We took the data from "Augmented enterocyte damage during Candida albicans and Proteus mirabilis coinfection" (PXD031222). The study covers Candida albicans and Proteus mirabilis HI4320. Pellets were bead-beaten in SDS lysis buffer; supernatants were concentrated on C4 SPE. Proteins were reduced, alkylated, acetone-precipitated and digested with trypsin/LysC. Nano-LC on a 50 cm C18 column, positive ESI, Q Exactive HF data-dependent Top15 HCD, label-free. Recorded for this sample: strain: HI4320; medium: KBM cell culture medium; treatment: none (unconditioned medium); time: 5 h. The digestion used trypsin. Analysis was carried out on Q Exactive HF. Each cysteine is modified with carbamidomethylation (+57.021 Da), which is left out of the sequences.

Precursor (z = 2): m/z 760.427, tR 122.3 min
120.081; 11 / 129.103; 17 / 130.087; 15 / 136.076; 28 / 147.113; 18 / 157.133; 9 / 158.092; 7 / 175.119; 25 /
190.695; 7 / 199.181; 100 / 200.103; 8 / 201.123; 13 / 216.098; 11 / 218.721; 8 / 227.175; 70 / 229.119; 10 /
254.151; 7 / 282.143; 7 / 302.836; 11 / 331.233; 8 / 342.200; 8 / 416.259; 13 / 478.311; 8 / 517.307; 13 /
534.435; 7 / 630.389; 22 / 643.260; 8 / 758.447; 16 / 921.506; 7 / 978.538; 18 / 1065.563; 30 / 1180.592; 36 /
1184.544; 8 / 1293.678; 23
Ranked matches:
1. ILLDSGYQLTQLR | secure
Modified residues: none
Share of listed intensity explained: 72%
Protein: 23S rRNA (uracil(1939)-C(5))-methyltransferase RlmD (rlmD, B4EUF2)
Location: 409-421
Observed mass: 1518.839 Da
Annotated peaks: a2+ 199.181, b2+ 227.175, y10+ 1180.592, y9+ 1065.563, imm(Y) 136.076, y1+ 175.119, y11+ 1293.678, y5+ 630.389, y8+ 978.538, y6+ 758.447, int. LD-CO 201.123, y4+ 517.307, y3+ 416.259, int. LD 229.119, int. LLD 342.200, y7+ 921.506, y1-NH3+ 158.092